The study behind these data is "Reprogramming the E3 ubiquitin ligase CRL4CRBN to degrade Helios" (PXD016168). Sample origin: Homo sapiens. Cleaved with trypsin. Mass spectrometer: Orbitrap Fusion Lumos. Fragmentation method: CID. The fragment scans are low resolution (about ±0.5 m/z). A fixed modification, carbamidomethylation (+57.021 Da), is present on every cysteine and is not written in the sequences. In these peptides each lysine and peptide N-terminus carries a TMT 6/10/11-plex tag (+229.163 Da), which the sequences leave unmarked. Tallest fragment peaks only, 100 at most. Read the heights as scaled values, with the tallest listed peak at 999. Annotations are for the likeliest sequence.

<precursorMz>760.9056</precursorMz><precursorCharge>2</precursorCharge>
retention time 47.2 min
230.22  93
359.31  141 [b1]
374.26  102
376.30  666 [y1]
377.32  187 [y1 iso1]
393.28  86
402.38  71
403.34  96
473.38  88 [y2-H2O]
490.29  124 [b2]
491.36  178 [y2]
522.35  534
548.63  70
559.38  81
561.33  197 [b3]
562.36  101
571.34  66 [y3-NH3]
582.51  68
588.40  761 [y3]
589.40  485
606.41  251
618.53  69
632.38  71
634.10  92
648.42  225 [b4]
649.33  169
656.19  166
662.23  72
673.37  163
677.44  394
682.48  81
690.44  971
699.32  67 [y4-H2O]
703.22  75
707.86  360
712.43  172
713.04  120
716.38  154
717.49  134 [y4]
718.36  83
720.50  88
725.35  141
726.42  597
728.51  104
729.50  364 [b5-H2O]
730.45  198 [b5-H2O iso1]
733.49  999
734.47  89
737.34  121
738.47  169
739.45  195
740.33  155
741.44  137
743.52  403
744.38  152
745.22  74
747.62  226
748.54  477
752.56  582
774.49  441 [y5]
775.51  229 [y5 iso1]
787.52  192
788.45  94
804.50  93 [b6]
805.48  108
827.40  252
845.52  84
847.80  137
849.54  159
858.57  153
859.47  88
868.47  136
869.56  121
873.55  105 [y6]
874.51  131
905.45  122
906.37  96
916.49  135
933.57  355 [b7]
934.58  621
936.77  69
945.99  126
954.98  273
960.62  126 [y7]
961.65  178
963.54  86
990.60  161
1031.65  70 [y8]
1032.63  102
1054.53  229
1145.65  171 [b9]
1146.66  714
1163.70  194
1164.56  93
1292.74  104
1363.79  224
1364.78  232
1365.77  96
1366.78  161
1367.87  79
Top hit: EMASVGEPDK
Probability: 99%
Other possibilities: none
PTMs: only the fixed ones
Molecular formula: C59[13C]8H111N13[15N]2O22S
Calculated mass: 1519.7958 Da
Mass error: +0.6 ppm
Explained intensity: 24%
Cleavages seen: 9 of 9
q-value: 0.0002
Protein's organism: Homo sapiens
Measured neutral mass: 1519.797 Da
Stretches of unproven order: none